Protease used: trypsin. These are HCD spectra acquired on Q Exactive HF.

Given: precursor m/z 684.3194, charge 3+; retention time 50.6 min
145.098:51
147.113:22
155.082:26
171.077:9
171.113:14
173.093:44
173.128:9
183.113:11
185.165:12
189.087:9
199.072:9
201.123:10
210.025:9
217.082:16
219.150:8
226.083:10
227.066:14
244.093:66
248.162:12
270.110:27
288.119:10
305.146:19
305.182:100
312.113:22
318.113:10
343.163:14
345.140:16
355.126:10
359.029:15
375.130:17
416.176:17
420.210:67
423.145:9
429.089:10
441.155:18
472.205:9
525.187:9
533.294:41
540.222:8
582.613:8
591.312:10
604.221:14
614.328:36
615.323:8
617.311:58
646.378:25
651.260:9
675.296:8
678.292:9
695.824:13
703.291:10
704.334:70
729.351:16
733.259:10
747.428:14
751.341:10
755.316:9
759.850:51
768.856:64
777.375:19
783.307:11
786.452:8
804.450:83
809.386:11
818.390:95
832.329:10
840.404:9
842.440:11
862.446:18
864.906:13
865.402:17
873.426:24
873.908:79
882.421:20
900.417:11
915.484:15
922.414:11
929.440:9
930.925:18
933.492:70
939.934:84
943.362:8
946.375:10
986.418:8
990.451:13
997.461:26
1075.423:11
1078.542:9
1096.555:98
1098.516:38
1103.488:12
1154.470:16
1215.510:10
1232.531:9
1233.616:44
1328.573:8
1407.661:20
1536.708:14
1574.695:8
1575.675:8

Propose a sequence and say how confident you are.
1) ATDQVEC(pam)HYEGTLIDGTK 0.90

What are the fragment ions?
a2 145.098, y1 147.113, b2-H2O 155.082, b2 173.093, internal-TD-CO 189.087, internal-TD-H2O 199.072, internal-TD 217.082, internal-DQ 244.093, y2 248.162, b3-H2O 270.110, b3 288.119, y3 305.182, internal-C(pam)H 312.113, internal-DQV 343.163, internal-TDQ 345.140, b4 416.176, y4 420.210, internal-EC(pam)H-H2O 423.145, internal-EC(pam)H 441.155, internal-DQVE 472.205, y5 533.294, internal-VEC(pam)H 540.222, internal-EC(pam)HY 604.221, y11++ 617.311, y6 646.378, y12-NH3++ 695.824, b12++ 703.291, y12++ 704.334, y7 747.428, y13-H2O++ 759.850, y13++ 768.856, y8 804.450, y14-H2O++ 809.386, y14++ 818.390, y15-NH3++ 873.908, y15++ 882.421, y9-H2O 915.484, y16-H2O++ 930.925, y9 933.492, y16++ 939.934, y17++ 990.451, y10-H2O 1078.542, y10 1096.555, y11 1233.616, y12 1407.661, y13 1536.708